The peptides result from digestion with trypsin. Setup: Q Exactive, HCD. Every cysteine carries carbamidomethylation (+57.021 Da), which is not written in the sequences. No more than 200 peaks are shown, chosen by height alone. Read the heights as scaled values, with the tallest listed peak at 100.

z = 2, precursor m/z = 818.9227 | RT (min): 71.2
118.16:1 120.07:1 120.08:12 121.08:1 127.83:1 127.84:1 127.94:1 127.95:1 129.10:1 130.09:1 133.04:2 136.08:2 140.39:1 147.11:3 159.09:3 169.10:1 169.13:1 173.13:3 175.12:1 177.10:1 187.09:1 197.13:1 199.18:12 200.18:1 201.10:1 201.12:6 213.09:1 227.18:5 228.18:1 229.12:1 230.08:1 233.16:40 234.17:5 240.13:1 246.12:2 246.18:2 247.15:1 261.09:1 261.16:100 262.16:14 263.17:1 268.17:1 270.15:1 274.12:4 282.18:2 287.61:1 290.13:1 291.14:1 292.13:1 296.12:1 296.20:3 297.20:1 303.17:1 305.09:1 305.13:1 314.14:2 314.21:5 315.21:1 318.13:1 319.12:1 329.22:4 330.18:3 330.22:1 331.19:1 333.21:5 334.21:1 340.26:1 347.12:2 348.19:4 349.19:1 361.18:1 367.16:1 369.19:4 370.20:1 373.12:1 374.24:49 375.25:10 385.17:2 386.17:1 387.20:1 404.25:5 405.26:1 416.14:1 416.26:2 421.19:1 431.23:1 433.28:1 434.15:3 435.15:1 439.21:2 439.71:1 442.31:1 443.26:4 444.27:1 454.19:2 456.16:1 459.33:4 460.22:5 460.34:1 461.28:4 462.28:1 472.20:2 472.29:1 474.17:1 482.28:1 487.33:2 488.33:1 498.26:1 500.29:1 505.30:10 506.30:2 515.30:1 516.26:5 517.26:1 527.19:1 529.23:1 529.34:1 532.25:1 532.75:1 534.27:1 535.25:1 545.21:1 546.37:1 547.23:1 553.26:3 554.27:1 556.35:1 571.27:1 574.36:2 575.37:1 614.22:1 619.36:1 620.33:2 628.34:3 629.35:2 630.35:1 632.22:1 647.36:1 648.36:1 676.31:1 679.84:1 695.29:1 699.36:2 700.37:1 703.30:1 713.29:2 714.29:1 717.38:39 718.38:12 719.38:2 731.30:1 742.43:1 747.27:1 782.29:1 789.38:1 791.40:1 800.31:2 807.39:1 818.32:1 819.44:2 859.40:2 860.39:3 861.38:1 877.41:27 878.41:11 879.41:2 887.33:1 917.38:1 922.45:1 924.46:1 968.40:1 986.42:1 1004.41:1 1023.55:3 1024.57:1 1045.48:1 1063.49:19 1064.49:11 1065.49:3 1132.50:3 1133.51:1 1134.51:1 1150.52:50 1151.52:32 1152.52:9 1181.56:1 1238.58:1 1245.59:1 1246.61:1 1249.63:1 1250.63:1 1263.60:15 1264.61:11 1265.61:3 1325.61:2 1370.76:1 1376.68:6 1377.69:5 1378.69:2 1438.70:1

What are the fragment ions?
ion	m/z
y1	147.11
y2	246.18
y3	333.21
y4	404.25
y5	505.30
y6	620.33
y7	717.38
y8	877.41
y8++	439.21
y9	1063.49
y9++	532.25
y10	1150.52
y11	1263.60
y12	1376.68
b2	261.16
b3	374.24
b5	574.36
y1-H2O	129.10
y1-NH3	130.09
y7-H2O	699.36
y8-H2O	859.40
y8-NH3	860.39
y9-H2O	1045.48
y10-H2O	1132.50
y11-H2O	1245.59
y12-H2O++	679.84
b5-H2O	556.35
b6-H2O	742.43
a2	233.16
a5	546.37
internal-IS-CO	173.13
internal-LI-CO	199.18
internal-IS	201.12
internal-PD	213.09
internal-LI	227.18
internal-SW-CO	246.12
internal-SW	274.12
internal-PDT-H2O	296.12
internal-LIS-H2O	296.20
internal-PDT	314.14
internal-LIS	314.21
internal-WC-CO	319.12
internal-WC	347.12
internal-ISW-H2O	369.19
internal-CPD	373.12
internal-PDTA	385.17
internal-ISW	387.20
internal-SWC-H2O	416.14
internal-SWC	434.15
internal-FLIS	461.28
internal-PDTAS	472.20
internal-CPDT	474.17
internal-LISW	500.29
internal-ISWC	547.23
internal-PDTASV	571.27
F immonium	120.08
C(cam) immonium	133.04
W immonium	159.09
F immonium isotope	121.08
internal-LI-CO isotope	200.18
internal-LI isotope	228.18
a2 isotope	234.17
b2 isotope	262.16
b2 2nd isotope	263.17
internal-LIS-H2O isotope	297.20
internal-LIS isotope	315.21
y3 isotope	334.21
internal-ISW-H2O isotope	370.20
b3 isotope	375.25
internal-PDTA isotope	386.17
y4 isotope	405.26
internal-SWC isotope	435.15
y8++ isotope	439.71
internal-FLIS isotope	462.28
y5 isotope	506.30
y9++ isotope	532.75
b5 isotope	575.37
y7-H2O isotope	700.37
y7 isotope	718.38
y7 2nd isotope	719.38
y8-NH3 isotope	861.38
y8 isotope	878.41
y8 2nd isotope	879.41
y9 isotope	1064.49
y9 2nd isotope	1065.49
y10-H2O isotope	1133.51
y10-H2O 2nd isotope	1134.51
y10 isotope	1151.52
y10 2nd isotope	1152.52
y11 isotope	1264.61
y11 2nd isotope	1265.61
y12 isotope	1377.69
y12 2nd isotope	1378.69

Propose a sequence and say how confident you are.
LFLISWCPDTASVK
P(correct): 0.99